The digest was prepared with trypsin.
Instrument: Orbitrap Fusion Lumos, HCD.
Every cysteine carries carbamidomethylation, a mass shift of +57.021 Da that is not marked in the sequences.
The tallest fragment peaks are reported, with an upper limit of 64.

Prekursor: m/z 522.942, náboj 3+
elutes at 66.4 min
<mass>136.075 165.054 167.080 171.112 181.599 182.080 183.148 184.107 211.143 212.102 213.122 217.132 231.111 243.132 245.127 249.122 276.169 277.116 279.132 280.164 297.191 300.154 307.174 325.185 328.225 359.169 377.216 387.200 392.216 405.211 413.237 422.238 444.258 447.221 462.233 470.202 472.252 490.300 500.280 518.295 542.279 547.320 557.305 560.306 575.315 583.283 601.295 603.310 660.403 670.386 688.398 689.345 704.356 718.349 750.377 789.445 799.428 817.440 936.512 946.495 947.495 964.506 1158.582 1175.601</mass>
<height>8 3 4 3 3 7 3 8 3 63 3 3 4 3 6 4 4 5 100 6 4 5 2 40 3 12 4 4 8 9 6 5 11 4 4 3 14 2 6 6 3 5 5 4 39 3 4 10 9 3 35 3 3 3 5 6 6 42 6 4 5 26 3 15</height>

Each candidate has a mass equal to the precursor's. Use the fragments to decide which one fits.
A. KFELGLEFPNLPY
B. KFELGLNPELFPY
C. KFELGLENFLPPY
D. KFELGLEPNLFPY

(A)
Number of matched b and y ions: 13 for A, 7 for B, 9 for C and 9 for D.

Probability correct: 0.99
Peak labels: 136.075 -> immonium Y, 171.112 -> internal-LG, 182.080 -> y1, 183.148 -> internal-LP-CO, 184.107 -> internal-PN-CO, 211.143 -> internal-LP, 212.102 -> internal-PN, 217.132 -> internal-FP-CO, 243.132 -> internal-EL, 245.127 -> internal-FP, 249.122 -> internal-FE-CO, 276.169 -> b2, 277.116 -> internal-FE, 279.132 -> y2, 300.154 -> internal-ELG, 325.185 -> internal-PNL, 359.169 -> internal-FPN, 377.216 -> a3, 387.200 -> b3-H2O, 392.216 -> y3, 405.211 -> b3, 413.237 -> internal-ELGL, 422.238 -> internal-PNLP, 447.221 -> internal-FELG, 472.252 -> internal-FPNL, 490.300 -> a4, 500.280 -> b4-H2O, 518.295 -> b4, 547.320 -> a5, 557.305 -> b5-H2O, 575.315 -> b5, 603.310 -> y5, 660.403 -> a6, 670.386 -> b6-H2O, 688.398 -> b6, 750.377 -> y6, 789.445 -> a7, 799.428 -> b7-H2O, 817.440 -> b7, 936.512 -> a8, 946.495 -> b8-H2O, 947.495 -> b8-H2O 13C, 964.506 -> b8, 1158.582 -> b10-NH3, 1175.601 -> b10